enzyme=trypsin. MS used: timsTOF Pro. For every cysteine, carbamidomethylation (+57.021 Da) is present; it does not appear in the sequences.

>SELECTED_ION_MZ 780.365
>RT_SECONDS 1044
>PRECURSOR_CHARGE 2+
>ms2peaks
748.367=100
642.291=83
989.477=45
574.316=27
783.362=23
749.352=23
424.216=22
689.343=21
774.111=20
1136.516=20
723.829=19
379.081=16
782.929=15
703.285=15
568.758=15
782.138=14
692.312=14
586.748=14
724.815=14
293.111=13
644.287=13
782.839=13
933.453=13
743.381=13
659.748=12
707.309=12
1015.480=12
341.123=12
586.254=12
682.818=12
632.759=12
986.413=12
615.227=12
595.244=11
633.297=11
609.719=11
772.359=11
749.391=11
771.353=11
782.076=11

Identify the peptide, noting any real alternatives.
#1 LYFM(ox)GDKDGQLEK (99%)

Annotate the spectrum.
424.216 is b3 | 568.758 is y10^2+ | 574.316 is y5 | 586.254 is b10^2+ | 633.297 is y11-18^2+ | 642.291 is y11^2+ | 689.343 is y6 | 707.309 is b12^2+ | 723.829 is y12^2+ | 748.367 is parent-64^2+ | 771.353 is parent-18^2+ | 986.413 is b8 | 989.477 is y9 | 1136.516 is y10